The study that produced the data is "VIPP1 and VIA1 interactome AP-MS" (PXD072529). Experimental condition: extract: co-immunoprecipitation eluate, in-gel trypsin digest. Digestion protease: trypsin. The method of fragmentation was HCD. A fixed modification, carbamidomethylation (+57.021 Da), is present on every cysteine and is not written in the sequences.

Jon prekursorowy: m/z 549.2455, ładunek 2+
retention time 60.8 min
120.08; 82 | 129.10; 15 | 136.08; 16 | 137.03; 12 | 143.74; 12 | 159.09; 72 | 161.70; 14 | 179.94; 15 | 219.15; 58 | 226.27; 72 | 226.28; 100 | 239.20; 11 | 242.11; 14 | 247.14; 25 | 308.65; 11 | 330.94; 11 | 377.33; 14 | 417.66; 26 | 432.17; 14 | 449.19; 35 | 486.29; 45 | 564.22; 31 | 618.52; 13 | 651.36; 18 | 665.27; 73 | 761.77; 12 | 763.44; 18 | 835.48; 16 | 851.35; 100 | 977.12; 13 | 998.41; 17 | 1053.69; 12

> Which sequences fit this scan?
VFWTDCNR [99%]

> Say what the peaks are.
y6 (851.35), imm F (120.08), y5 (665.27), imm W (159.09), a2 (219.15), y3 (449.19), y4 (564.22), y6-NH3²⁺ (417.66), b2 (247.14), y7 (998.41), y3-NH3 (432.17)

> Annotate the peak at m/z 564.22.
The ion at m/z 564.22 is y4, corresponding to the last 4 residues (DCNR), charge 1+.

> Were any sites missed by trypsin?
The peptide contains none.